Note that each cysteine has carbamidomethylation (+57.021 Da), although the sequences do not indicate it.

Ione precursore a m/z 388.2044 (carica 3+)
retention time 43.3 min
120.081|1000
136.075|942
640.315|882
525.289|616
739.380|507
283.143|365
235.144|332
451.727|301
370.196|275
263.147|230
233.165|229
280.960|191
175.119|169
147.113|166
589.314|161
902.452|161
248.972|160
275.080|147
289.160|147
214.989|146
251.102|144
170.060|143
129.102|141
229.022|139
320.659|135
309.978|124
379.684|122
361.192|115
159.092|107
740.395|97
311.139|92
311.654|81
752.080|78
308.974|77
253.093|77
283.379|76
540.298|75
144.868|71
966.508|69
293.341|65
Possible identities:
1) IFYVDHVNR	0.99
Precursor error: -1.5 ppm
Share of listed intensity explained: 69%
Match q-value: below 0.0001
From protein: E3 ubiquitin-protein ligase HECW2 (HECW2, Q9P2P5)
Position in protein: 823-831
Neutral mass: 1161.591 Da
Annotated peaks: y1 = 175.119; y2 = 289.160; y4 = 525.289; y4(2+) = 263.147; y5 = 640.315; y5(2+) = 320.659; y6 = 739.380; y6(2+) = 370.196; y7 = 902.452; y7(2+) = 451.727; y5-H2O(2+) = 311.654; y6-H2O(2+) = 361.192; a2 = 233.165; internal DH = 253.093; internal FY-CO = 283.143; internal FY = 311.139; immonium F = 120.081; immonium Y = 136.075

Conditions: Sample origin: Homo sapiens. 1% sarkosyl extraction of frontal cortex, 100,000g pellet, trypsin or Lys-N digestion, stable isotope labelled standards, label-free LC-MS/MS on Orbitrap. Recorded for this sample: material: frontal cortex; clinical group: Alzheimer's disease. Protease: trypsin. These are HCD spectra acquired on Orbitrap Eclipse.